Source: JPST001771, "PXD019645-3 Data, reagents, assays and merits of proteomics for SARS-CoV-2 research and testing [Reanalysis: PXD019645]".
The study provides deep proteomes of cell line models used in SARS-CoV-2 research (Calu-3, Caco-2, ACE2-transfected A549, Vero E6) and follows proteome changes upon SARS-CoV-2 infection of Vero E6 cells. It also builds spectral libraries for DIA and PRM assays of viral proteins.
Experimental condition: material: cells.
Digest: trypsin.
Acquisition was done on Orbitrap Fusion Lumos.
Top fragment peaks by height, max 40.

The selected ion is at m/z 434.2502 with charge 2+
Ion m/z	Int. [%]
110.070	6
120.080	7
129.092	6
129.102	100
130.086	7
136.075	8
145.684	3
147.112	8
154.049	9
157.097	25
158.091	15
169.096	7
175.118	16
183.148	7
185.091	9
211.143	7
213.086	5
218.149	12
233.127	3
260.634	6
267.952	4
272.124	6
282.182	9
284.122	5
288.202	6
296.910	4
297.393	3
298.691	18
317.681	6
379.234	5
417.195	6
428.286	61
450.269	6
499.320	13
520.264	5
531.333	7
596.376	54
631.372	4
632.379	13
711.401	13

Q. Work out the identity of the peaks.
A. 129.102 [a2]; 428.286 [y4]; 596.376 [y6]; 157.097 [b2]; 298.691 [y6++]; 711.401 [y7]; 499.320 [y5]; 218.149 [y2]; 282.182 [int. APL]; 185.091 [int. DP-CO]; 147.112 [y1]; 130.086 [y1-NH3]; 169.096 [int. PA]; 211.143 [int. PL]; 183.148 [int. PL-CO]; 450.269 [int. PAPLA]; 272.124 [b3]; 379.234 [int. PAPL]; 213.086 [int. DP]; 284.122 [int. DPA]

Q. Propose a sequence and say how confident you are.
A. GVDPAPLAK
Certainty: firm

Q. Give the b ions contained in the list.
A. b2 and b3.

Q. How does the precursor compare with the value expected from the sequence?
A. We calculate m/z 434.2504, so the error is -0.4 ppm.